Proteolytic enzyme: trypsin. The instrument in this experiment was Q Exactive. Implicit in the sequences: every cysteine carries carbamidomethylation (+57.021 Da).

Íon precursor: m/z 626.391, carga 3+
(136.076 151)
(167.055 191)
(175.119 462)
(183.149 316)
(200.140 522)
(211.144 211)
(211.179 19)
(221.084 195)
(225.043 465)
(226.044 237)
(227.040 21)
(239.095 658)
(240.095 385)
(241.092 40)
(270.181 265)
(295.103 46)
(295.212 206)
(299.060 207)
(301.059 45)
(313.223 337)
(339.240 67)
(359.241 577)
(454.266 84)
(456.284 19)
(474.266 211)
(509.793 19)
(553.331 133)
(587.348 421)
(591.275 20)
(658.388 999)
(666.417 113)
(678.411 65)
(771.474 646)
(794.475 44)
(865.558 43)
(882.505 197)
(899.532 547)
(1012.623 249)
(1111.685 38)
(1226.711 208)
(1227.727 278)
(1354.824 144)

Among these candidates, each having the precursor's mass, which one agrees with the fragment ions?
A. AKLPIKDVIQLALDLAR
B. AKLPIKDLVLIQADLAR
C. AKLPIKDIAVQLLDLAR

Answer: A
b and y ions matched: 14 for A, 9 for B and 9 for C.

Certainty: 0.99
Peak identities: y6 = 658.388, y7 = 771.474, y3 = 359.241, y8 = 899.532, b2 = 200.140, y1 = 175.119, y5 = 587.348, b3 = 313.223, internal LP-CO = 183.149, y9 = 1012.623, y4 = 474.266, internal LP = 211.144, y11 = 1226.711, b3-H2O = 295.212, y8-NH3 = 882.505, y12 = 1354.824, internal PIKDV = 553.331, internal PIKDVI = 666.417, internal PIKD = 454.266, internal KLP = 339.240, b8 = 865.558, y10 = 1111.685, internal IKDV = 456.284